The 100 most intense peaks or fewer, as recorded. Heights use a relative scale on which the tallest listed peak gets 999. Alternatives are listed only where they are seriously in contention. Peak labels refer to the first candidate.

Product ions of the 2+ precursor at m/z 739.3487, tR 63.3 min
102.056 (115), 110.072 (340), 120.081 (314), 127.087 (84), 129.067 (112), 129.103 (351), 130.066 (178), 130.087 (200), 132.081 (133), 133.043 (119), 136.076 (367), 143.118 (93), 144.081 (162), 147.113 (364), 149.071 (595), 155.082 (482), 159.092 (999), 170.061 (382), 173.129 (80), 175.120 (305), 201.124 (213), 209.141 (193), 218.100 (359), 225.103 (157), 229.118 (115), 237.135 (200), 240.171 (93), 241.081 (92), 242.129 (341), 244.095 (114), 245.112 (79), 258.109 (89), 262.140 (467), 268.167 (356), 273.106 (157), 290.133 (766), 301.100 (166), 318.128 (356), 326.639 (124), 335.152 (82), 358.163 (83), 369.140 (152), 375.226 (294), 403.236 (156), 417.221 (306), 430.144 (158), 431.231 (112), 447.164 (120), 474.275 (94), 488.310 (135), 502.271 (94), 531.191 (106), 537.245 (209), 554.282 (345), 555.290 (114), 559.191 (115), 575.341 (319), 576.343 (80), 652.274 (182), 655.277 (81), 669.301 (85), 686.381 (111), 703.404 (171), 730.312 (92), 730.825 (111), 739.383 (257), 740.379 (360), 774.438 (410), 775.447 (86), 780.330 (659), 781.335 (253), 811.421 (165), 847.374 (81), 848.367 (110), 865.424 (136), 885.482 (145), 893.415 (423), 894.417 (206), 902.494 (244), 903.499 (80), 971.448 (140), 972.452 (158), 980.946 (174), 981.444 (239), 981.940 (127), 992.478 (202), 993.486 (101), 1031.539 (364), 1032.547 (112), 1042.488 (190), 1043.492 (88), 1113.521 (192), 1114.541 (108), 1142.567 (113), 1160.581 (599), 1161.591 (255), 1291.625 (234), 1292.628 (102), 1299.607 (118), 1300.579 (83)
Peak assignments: 102.056 Imm-E; 129.103 y1-H2O; 130.087 y1-NH3; 147.113 y1; 159.092 Imm-W; 245.112 y2-NH3; 262.140 y2; 290.133 a2; 318.128 b2; 375.226 y3; 488.310 y4; 575.341 y5; 576.343 y5 isotope; 703.404 y6; 774.438 y7; 775.447 y7 isotope; 902.494 y8; 903.499 y8 isotope; 1031.539 y9; 1032.547 y9 isotope; 1142.567 y10-H2O; 1160.581 y10; 1161.591 y10 isotope; 1291.625 y11; 1292.628 y11 isotope
Peptide call: WMEEQAQSLIDK, strong, 90%
Modified residues: none; Formula: C64H100N16O22S; Precursor mass error: -6.1 ppm; Cleavages seen: 11 of 11; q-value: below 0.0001; From protein: U1 small nuclear ribonucleoprotein C (SNRPC, P09234); Taxon: Homo sapiens; Observed mass: 1476.683 Da; Stretches of unproven order: none

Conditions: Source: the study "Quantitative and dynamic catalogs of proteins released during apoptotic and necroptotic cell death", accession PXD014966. The biological material was derived from Homo sapiens. Urea denaturation and sonication, DTT reduction, iodoacetamide alkylation, LysC/trypsin overnight digestion, C18 StageTip cleanup; label-free LC-MS/MS on Orbitrap instruments. Sample conditions: time: 3 h; method: label-free. Proteins were proteolysed with trypsin. The spectra were recorded with HCD fragmentation.